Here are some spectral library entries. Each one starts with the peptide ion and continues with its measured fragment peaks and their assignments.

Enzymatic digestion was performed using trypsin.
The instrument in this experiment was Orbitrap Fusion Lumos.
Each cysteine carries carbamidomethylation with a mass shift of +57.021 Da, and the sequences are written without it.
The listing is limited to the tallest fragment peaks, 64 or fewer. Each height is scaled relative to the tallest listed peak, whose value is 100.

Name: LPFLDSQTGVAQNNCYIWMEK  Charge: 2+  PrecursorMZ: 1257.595
114.304	7	?
120.080	33	Imm-F
147.113	14	y1
147.541	9	?
159.092	15	Imm-W
183.149	25	a2
184.026	9	?
211.144	35	b2
217.133	24	internal-PF-CO
222.855	13	?
245.127	61	internal-PF
258.144	19	y2-H2O
276.154	27	y2
302.230	11	?
358.210	63	b3
382.478	11	?
407.195	25	y3
423.527	13	?
443.304	14	?
473.237	59	internal-PFLD
542.262	13	?
586.322	33	b5
593.275	100	y4
706.363	26	y5
801.424	13	?
870.396	14	?
1058.561	18	?
1368.640	13	?
1456.633	19	y11
1612.709	17	y13
How sure: 99%